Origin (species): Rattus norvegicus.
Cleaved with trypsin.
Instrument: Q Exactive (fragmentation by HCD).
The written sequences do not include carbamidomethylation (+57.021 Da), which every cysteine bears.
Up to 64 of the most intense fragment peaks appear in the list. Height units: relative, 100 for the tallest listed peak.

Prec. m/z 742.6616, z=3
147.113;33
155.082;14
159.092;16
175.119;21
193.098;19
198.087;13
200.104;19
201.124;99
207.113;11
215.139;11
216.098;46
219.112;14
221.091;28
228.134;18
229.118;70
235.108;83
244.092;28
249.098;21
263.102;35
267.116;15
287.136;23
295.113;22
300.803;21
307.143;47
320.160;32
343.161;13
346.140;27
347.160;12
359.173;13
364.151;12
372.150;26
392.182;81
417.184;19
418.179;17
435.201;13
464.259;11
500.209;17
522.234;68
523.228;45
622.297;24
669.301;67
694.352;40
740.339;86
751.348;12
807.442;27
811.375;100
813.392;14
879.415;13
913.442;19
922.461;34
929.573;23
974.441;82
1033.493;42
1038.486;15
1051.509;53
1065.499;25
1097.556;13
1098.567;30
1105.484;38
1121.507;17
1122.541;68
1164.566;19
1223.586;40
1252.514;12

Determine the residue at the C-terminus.
That is lysine (K).

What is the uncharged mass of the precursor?
2224.963 Da, from (m/z − 1.00728) × 3.

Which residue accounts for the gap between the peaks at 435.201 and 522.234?
Delta = 87.033; match: serine (S) (residue mass 87.032).

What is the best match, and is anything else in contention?
DLYMVQDQQMYAAFSQCK - 99%

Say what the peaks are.
y1+ 147.113; int SQ-H2O 198.087; a2+ 201.124; int YA-CO 207.113; int SQ 216.098; int AF 219.112; int VQ 228.134; b2+ 229.118; int YA 235.108; int QD 244.092; int YM-CO 267.116; int YM 295.113; y2+ 307.143; int VQD 343.161; int MVQ 359.173; int QDQ 372.150; b3+ 392.182; y3-NH3+ 418.179; y3+ 435.201; int QDQQ 500.209; y4+ 522.234; b5+ 622.297; y5+ 669.301; y6+ 740.339; y7+ 811.375; y8+ 974.441; y9+ 1105.484